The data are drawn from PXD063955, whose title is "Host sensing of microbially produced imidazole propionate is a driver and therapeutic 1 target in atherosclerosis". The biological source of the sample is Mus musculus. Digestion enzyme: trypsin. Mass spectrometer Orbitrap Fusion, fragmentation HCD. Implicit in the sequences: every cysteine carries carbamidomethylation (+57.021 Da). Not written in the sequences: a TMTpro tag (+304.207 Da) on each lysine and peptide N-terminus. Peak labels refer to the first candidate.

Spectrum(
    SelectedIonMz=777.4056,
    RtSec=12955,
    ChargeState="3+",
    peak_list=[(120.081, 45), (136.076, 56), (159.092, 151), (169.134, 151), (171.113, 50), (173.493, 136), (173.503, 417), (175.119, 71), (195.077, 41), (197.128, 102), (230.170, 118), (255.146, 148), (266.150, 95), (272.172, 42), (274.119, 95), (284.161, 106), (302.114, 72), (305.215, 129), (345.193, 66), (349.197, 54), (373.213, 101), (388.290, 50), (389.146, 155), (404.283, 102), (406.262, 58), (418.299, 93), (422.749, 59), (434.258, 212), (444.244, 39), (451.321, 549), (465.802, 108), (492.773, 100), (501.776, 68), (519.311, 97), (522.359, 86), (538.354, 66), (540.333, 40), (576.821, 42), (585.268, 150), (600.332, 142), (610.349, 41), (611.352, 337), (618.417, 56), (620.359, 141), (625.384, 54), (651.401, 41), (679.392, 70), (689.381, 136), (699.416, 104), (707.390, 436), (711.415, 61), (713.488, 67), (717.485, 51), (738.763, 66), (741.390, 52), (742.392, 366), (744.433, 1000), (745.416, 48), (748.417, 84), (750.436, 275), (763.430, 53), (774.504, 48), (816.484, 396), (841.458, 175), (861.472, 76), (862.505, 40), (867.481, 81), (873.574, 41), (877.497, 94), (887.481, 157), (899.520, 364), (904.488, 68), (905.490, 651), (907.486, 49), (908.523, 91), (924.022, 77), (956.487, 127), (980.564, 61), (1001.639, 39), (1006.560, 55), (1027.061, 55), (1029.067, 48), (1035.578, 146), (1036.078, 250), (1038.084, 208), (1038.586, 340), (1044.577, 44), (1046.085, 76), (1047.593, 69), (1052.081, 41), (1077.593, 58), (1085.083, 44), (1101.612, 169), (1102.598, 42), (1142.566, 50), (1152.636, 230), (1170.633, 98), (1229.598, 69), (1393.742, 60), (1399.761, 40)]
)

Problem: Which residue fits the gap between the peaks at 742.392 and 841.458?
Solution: Taking the difference yields 99.066, in agreement with valine (V), residue mass 99.068.

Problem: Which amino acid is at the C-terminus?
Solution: Lysine, i.e. K.

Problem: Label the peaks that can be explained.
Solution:
159.092 imm W
266.150 int. PVS-H2O
284.161 int. PVS
305.215 whole tag
389.146 int. SWD
404.283 b1+
451.321 y1+
519.311 b2+
585.268 int. PVSWD
611.352 y2+
620.359 b3+
679.392 a4+
689.381 b4-H2O+
707.390 b4+
742.392 y3+
841.458 y4+
877.497 a6+
887.481 b6-H2O+
905.490 b6+
956.487 y5+
1101.612 b8+
1142.566 y6+
1170.633 b9-H2O+
1229.598 y7+

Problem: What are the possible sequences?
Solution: VDTSPTPVSWDVMCK
Confidence: very strong

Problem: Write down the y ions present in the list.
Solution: y1, y2, y3, y4, y5, y6 and y7.

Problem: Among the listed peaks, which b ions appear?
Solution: b1, b2, b3, b4, b6 and b8.

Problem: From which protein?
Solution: NADH dehydrogenase [ubiquinone] 1 beta subcomplex subunit 8, mitochondrial (Ndufb8, Q9D6J5), residues 117 to 131 (not unique: other genes encoding it, 1).